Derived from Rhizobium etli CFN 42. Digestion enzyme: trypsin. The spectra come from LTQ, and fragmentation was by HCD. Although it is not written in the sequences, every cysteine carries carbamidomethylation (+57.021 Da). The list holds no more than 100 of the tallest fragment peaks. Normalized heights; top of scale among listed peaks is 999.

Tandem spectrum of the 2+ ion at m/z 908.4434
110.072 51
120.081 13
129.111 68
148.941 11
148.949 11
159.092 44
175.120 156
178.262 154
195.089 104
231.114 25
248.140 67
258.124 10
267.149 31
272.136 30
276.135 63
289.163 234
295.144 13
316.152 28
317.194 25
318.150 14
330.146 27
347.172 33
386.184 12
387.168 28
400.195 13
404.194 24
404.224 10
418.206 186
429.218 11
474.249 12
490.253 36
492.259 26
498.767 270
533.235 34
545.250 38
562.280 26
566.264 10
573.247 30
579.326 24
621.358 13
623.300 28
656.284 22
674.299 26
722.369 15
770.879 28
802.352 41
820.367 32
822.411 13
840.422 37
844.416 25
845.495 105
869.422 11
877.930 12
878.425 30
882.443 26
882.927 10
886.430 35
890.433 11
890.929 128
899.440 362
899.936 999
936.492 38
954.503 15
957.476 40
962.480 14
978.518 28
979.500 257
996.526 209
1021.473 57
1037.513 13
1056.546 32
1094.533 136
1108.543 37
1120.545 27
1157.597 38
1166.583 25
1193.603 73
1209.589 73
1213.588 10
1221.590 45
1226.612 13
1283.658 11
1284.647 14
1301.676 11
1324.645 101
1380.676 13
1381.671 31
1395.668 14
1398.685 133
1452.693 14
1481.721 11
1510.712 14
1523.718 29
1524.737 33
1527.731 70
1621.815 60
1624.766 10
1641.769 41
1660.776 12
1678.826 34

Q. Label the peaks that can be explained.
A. 175.120 -> y_1, 289.163 -> y_2, 418.206 -> y_3, 533.235 -> y_4, 996.526 -> y_8, 498.767 -> y_8(2+), 1226.612 -> y_10, 770.879 -> y_13(2+), 844.416 -> y_14(2+), 276.135 -> b_2, 347.172 -> b_3, 404.194 -> b_4, 820.367 -> b_7, 1283.658 -> b_11, 1398.685 -> b_12, 1527.731 -> b_13, 1641.769 -> b_14, 272.136 -> y_2-NH3, 400.195 -> y_3-H2O, 882.443 -> y_7-NH3, 978.518 -> y_8-H2O, 979.500 -> y_8-NH3, 490.253 -> y_8-NH3(2+), 1108.543 -> y_9-NH3, 1209.589 -> y_10-NH3, 1395.668 -> y_11-NH3, 1452.693 -> y_12-NH3, 1523.718 -> y_13-NH3, 258.124 -> b_2-H2O, 330.146 -> b_3-NH3, 386.184 -> b_4-H2O, 387.168 -> b_4-NH3, 573.247 -> b_5-NH3, 674.299 -> b_6-NH3, 802.352 -> b_7-H2O, 1380.676 -> b_12-H2O, 1381.671 -> b_12-NH3, 1510.712 -> b_13-NH3, 248.140 -> a_2, 899.440 -> p-H2O(2+), 899.936 -> p-NH3(2+), 579.326 -> PPIRD internal, 120.081 -> Imm-F, 159.092 -> Imm-W

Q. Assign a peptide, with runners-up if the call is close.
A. QFAGWTEPPIRDENR, 99%

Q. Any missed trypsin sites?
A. Missed sites: 1, after R11.